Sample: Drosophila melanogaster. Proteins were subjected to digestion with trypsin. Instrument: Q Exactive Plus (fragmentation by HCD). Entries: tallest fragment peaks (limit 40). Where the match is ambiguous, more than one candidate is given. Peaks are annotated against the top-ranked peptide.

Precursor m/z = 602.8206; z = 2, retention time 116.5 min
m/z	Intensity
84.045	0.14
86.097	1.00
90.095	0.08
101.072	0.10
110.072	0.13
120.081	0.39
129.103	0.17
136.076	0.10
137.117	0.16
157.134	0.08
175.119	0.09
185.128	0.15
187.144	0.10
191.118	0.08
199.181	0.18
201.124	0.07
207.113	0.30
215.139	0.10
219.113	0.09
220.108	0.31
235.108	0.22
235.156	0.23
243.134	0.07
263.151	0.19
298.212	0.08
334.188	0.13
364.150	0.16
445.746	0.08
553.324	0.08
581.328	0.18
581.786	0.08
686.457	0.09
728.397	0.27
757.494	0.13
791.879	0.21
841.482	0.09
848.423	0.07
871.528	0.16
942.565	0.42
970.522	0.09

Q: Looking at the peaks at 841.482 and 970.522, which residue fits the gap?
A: The gap amounts to 129.040; the matching residue is glutamate (E) at residue mass 129.043.

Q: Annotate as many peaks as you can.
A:
84.045 imm(E-H2O)
86.097 imm(L/I)
120.081 imm(F)
185.128 y1
207.113 a2
215.139 internal EI-CO
235.108 b2
243.134 internal EI
364.150 b3
581.328 y5
728.397 y6
841.482 y7
970.522 y8

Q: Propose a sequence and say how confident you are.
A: SFEIFGPIER(+10.01), 90%